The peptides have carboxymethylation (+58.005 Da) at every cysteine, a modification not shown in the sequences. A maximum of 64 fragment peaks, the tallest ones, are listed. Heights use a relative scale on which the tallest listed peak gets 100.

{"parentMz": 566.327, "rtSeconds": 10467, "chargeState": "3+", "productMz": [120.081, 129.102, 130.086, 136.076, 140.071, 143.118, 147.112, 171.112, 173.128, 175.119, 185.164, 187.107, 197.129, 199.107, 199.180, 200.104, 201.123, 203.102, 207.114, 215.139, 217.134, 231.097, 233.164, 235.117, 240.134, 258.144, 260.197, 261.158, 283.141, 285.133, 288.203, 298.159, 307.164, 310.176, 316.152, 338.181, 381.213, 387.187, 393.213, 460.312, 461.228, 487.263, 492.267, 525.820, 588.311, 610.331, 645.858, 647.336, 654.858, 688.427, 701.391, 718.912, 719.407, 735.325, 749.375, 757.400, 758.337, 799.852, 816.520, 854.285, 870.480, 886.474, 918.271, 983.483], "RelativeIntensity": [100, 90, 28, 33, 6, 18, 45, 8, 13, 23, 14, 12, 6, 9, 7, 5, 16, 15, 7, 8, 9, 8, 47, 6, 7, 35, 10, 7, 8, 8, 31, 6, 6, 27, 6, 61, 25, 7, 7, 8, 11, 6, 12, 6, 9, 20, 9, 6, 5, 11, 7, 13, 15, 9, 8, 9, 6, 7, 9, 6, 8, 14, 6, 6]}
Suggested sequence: FLKEEPHKLDSLLK
Estimated probability: 99%
Mods: none | Molecular formula: C79H129N19O22 | Explained intensity: 44% | Measured neutral mass: 1695.959 Da
Assignments: [(120.08, "imm(F)"), (129.10, "y1-H2O"), (233.16, "a2"), (147.11, "y1"), (130.09, "y1-NH3"), (610.33, "b10-H2O++"), (719.41, "y12++ 13C"), (718.91, "y12++"), (688.43, "y6"), (260.20, "y2"), (816.52, "y7"), (645.86, "y11-H2O++"), (460.31, "y4"), (261.16, "b2"), (387.19, "internal KEE"), (525.82, "y9++"), (647.34, "b5"), (316.15, "internal LDS"), (654.86, "y11++")]

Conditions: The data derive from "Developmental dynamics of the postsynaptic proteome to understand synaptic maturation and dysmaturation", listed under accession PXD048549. Species in the dataset: Callithrix jacchus and Mus musculus. Experimental condition: health: normal; time: adult; extract: postsynaptic density fraction. Peptides were produced with trypsin as the protease. These are HCD spectra acquired on Q Exactive HF-X.